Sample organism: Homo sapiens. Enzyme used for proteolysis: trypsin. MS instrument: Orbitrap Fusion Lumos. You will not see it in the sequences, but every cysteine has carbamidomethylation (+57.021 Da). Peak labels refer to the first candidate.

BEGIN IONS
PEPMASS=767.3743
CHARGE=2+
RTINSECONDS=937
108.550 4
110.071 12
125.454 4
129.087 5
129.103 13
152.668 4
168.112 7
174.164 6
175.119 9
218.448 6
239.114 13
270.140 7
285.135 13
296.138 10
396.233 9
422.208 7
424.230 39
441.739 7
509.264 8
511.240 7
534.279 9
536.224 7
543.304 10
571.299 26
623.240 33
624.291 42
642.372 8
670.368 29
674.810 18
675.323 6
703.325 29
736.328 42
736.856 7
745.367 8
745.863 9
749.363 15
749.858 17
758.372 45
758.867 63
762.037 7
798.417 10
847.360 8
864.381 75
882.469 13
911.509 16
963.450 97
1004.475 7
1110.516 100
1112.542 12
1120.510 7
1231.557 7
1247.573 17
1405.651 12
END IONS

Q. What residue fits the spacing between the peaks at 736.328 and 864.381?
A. The peaks are 128.053 apart, matching glutamine (Q) with residue mass 128.059.

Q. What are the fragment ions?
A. 1110.516 y8, 963.450 y7, 864.381 y6, 758.867 prec-NH3^2+, 758.372 prec-H2O^2+, 736.328 y5, 624.291 y9^2+, 424.230 b4, 623.240 y4, 703.325 y11^2+, 670.368 b6, 571.299 b5, 674.810 y10^2+, 1247.573 y9, 911.509 b8, 239.114 int. TH, 285.135 int. HF, 1405.651 y11, 110.071 imm(H), 798.417 b7, 543.304 a5, 175.119 y1, 396.233 a4, 642.372 a6, 847.360 y6-NH3, 1231.557 b10, 168.112 b2-H2O

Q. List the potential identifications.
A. KGTHFVQLCCQR
Probability correct: 99%